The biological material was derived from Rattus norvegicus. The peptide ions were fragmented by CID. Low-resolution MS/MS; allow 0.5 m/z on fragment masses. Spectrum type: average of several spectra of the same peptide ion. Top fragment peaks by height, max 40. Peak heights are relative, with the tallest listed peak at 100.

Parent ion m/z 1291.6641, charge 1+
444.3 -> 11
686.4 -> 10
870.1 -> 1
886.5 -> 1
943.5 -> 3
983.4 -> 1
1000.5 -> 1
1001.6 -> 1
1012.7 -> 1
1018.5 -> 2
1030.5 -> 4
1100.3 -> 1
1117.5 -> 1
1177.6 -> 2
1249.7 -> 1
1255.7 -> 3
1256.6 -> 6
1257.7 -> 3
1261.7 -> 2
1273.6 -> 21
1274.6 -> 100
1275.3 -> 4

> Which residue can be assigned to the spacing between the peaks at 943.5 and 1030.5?
gap=87.0; residue=serine (S); residue mass=87.0

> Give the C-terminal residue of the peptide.
Arginine, i.e. R.

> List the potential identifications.
NFSGAELEGLVR
How sure: high

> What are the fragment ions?
y4+ at 444.3, y6+ at 686.4, y9+ at 943.5, y10+ at 1030.5, y11+ at 1177.6, p-H2O+ at 1273.6, p-NH3+ at 1274.6

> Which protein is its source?
Vesicle-fusing ATPase (Nsf, Q9QUL6), residues 435 to 446.

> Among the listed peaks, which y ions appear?
y4, y6, y9, y10 and y11.